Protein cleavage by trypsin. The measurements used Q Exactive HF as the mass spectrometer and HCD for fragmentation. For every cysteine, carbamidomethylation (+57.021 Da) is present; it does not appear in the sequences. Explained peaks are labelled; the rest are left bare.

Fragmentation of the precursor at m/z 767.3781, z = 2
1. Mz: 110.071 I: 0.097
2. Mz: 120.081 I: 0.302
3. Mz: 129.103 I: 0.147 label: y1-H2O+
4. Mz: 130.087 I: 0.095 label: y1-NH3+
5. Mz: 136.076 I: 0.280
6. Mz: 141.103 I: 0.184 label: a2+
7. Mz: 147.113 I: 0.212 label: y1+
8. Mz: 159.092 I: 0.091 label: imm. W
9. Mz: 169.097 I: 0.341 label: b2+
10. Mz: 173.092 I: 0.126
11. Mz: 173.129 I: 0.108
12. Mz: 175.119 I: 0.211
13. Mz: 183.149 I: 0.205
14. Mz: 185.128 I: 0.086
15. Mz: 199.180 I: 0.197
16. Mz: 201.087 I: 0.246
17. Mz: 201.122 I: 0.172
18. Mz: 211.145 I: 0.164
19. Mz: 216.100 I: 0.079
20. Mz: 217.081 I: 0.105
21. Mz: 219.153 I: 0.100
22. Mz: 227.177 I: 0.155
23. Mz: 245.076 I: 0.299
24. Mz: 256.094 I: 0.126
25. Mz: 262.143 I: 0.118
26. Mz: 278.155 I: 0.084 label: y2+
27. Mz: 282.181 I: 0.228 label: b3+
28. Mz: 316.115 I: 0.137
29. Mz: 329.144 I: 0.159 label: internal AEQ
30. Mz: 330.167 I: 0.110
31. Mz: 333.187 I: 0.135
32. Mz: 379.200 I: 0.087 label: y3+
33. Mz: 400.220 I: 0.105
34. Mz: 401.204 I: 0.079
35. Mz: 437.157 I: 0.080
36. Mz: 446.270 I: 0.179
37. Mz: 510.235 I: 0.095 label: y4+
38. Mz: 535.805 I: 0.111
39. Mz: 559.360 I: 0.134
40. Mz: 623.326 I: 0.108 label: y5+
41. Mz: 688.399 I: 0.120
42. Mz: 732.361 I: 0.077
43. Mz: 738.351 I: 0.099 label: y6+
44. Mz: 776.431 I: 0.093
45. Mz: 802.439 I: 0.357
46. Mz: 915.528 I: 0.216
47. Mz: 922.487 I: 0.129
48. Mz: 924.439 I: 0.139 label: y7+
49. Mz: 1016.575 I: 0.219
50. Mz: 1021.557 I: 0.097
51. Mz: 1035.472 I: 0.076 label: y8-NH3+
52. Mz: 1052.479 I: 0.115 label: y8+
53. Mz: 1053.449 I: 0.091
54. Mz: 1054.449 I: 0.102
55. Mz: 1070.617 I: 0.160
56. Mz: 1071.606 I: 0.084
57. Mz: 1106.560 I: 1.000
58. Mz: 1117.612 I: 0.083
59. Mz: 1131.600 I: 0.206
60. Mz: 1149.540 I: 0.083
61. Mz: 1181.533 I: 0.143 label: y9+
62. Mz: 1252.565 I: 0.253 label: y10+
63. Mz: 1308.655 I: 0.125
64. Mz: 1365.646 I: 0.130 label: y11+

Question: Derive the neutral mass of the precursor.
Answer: First m/z − 1.00728, then × 2: 1532.742 Da.

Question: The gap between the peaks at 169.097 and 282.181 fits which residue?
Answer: Gap: 113.084 | Match: leucine or isoleucine (L/I) | Residue mass: 113.084

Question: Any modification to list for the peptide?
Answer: No, none.

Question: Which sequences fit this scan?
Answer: APLAEQWDLMTMK
Confidence in the match: high, 99%